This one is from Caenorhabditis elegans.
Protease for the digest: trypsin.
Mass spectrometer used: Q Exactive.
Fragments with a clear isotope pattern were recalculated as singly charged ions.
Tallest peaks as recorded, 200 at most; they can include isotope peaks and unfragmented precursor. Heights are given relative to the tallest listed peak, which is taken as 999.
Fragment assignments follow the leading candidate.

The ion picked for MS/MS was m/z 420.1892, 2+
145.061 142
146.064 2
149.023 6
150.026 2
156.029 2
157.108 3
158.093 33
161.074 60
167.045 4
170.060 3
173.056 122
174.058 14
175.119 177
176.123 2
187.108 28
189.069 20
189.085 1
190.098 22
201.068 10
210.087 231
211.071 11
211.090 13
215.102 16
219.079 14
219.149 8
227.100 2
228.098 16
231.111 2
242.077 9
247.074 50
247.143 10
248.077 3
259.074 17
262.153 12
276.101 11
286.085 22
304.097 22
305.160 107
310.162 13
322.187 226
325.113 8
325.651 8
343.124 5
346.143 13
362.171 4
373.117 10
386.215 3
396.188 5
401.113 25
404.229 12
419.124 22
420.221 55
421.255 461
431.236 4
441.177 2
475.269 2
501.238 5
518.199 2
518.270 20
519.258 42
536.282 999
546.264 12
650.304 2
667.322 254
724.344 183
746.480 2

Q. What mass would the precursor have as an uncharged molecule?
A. It is 838.364 Da, since (m/z − 1.00728) × 2 gives that value.

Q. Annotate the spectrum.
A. 536.282 (y_4), 667.322 (y_5), 322.187 (y_2), 724.344 (y_6), 175.119 (y_1), 145.061 (a_2), 173.056 (b_2), 305.160 (y_2-NH3), 161.074 (internal-GM-CO), 247.074 (internal-MD), 519.258 (y_4-NH3), 158.093 (y_1-NH3), 187.108 (internal-DV-CO), 401.113 (b_4-H2O), 304.097 (b_3), 286.085 (b_3-H2O), 189.069 (internal-GM), 518.270 (y_4-H2O), 215.102 (internal-DV), 219.079 (internal-MD-CO), 174.058 (b_2 iso1), 346.143 (internal-MDV), 404.229 (y_3-NH3), 276.101 (a_3), 247.143 (internal-VF), 325.651 (y_5-NH3^2), 219.149 (internal-VF-CO), 362.171 (internal-DVF), 157.108 (y_1-H2O), 248.077 (internal-MD iso1), 146.064 (a_2 iso1), 176.123 (y_1 iso1), 156.029 (b_2-NH3)

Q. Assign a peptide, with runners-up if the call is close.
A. N(deam)GMDVFR, probability 99%

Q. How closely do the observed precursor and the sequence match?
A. From the calculated m/z, 420.1894, an error of -0.6 ppm follows.

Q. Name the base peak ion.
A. m/z 536.282 corresponds to y_4, i.e. the last 4 residues (DVFR), charge 1+.